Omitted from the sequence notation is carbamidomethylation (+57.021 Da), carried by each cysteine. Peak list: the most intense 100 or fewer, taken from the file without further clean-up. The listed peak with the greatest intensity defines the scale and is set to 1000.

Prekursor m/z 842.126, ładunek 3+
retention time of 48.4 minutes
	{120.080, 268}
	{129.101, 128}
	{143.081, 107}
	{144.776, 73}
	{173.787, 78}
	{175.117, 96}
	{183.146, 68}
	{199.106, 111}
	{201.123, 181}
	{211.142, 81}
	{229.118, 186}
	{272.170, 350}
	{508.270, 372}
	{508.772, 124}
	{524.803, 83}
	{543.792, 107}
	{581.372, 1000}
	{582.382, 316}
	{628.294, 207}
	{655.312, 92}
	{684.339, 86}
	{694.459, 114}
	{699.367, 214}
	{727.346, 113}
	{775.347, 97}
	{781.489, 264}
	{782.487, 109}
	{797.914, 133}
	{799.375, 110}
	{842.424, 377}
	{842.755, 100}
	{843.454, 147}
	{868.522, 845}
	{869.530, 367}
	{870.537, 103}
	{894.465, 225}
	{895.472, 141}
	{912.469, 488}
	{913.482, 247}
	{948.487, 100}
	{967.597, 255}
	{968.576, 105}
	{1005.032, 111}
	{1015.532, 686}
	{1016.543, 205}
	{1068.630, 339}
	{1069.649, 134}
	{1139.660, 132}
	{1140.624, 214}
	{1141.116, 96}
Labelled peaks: [(143.081, "b2"), (175.117, "y1"), (183.146, "internal IP-28"), (199.106, "internal PT"), (201.123, "internal TV"), (211.142, "internal IP"), (272.170, "y2"), (581.372, "y5"), (694.459, "y6"), (781.489, "y7"), (782.487, "y7+i"), (799.375, "b9"), (868.522, "y8"), (869.530, "y8+i"), (870.537, "y8+2i"), (894.465, "b10-18"), (895.472, "b10-18+i"), (912.469, "b10"), (967.597, "y9"), (1068.630, "y10"), (1139.660, "y11")]
Shortlist:
  AAAPATSQTIPTSSTATVSSIPLVPR (highly likely, 90%)
Modified residues: none | Monoisotopic mass: 2523.3544 Da | Intensity explained: 51% | Bond coverage: 12 of 25 | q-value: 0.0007 | From protein: Transcription factor dcp-66 (dcp-66, G5ED89) | Position in protein: 522-547 | Organism: Caenorhabditis elegans | Measured neutral mass: 2523.356 Da | Order taken from the database: A3-T9, P11-T15, P22-V24

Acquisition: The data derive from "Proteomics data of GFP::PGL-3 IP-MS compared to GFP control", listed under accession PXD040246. The sample originates from Caenorhabditis elegans. Conditions of this sample: material: embryos; treatment: heat stress (26 °C); extract: GFP-Trap immunoprecipitation. The protease here was trypsin. MS/MS on Orbitrap Exploris 480, fragmentation by HCD.